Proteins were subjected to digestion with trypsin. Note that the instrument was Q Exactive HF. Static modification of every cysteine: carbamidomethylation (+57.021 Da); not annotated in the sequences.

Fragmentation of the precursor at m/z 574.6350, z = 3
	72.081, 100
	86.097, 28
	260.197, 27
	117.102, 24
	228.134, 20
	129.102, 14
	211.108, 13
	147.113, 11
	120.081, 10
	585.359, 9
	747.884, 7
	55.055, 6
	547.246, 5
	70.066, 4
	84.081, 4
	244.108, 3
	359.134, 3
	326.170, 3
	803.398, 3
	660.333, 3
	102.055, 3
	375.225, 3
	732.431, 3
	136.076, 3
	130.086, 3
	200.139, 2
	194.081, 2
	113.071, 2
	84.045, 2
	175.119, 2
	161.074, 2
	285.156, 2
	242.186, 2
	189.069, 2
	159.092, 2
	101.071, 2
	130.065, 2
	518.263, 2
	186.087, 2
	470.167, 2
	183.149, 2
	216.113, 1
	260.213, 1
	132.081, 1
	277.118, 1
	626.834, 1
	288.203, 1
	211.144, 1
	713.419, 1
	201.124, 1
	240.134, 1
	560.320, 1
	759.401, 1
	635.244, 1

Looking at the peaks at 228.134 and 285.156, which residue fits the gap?
Taking the difference yields 57.022, in agreement with glycine (G), residue mass 57.021.

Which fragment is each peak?
147.113 = y1 +K | 260.197 = y2 +L | 375.225 = y3 +D | 585.359 = y5 +PI | 732.431 = y6 +F | 747.884 = y12++ | 228.134 = b2 +VQ | 285.156 = b3 +G | 129.102 = y1-H2O | 130.086 = y1-NH3 | 242.186 = y2-H2O | 803.398 = y13-NH3++ | 211.108 = b2-NH3 | 200.139 = a2 | 183.149 = int(PI-CO) | 186.087 = int(QG) | 211.144 = int(PI) | 216.113 = int(GW-CO) | 244.108 = int(GW) | 277.118 = int(FE) | 326.170 = int(PID) | 359.134 = int(GWD) | 70.066 = imm(P) | 72.081 = imm(V) | 84.045 = imm(E-H2O) | 84.081 = imm(K-NH3) | 86.097 = imm(L/I) | 101.071 = imm(Q) | 102.055 = imm(E) | 120.081 = imm(F) | 159.092 = imm(W)

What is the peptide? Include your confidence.
VQGWDFEKFPIDLK
Probability: 0.99

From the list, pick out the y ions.
y1, y2, y3, y5, y6 and y12.